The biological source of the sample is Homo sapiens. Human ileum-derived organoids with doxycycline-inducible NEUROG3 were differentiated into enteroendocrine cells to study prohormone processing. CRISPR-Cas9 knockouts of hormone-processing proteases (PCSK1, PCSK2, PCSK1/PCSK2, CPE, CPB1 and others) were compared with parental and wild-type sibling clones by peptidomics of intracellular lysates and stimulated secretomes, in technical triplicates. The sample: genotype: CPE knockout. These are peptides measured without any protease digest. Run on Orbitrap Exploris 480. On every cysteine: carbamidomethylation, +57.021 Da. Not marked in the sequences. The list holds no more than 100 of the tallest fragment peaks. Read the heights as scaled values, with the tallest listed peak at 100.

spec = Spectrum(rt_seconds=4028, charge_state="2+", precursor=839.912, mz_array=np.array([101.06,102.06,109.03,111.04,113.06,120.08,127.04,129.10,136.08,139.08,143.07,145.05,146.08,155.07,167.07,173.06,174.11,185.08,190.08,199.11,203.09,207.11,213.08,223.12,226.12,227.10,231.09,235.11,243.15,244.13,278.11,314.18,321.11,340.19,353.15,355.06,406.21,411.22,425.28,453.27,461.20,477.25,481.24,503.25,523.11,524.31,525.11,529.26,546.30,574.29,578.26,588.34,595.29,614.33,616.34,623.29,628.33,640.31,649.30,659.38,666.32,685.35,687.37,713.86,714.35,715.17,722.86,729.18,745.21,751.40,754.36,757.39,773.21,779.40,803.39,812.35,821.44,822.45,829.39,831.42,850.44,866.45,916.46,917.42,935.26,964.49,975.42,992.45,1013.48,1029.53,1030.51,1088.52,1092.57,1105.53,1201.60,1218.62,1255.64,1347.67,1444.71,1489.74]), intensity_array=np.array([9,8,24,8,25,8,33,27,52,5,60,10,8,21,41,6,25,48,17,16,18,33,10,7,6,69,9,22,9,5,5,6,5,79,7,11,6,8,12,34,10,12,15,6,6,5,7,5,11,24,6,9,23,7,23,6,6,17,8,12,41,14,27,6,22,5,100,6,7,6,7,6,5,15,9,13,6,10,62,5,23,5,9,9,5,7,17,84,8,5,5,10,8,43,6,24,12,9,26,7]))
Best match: YAPELLYYANKYNG, very high, 99%
PTMs: none
Intensity explained: 61%
Cleavages seen: 11 of 13
Protein: Albumin (ALB, P02769)
Location: 173-186
Organism: Bos taurus
Precursor neutral mass: 1677.809 Da
Fragment annotation: y2 at 190.08, y3 at 353.15, y4 at 481.24, y5 at 595.29, y6 at 666.32, y7 at 829.39, y8 at 992.45, y9 at 1105.53, y10 at 1218.62, y11 at 1347.67, y12 at 1444.71, y12^2 at 722.86, b2 at 235.11, b4 at 461.20, b5 at 574.29, b6 at 687.37, b7 at 850.44, b12 at 1489.74, y2-17 at 173.06, y5-17 at 578.26, y6-17 at 649.30, y7-17 at 812.35, y8-17 at 975.42, y10-17 at 1201.60, y12-18^2 at 713.86, y12-17^2 at 714.35, a2 at 207.11, a5 at 546.30, a6 at 659.38, PE-28 internal at 199.11, PE internal at 227.10, NK internal at 243.15, YN internal at 278.11, ANK internal at 314.18, PEL internal at 340.19, NKY internal at 406.21, APEL internal at 411.22, PELL internal at 453.27, YANK internal at 477.25, PELLY internal at 616.34, PELLYY internal at 779.40, imm E at 102.06, imm Y at 136.08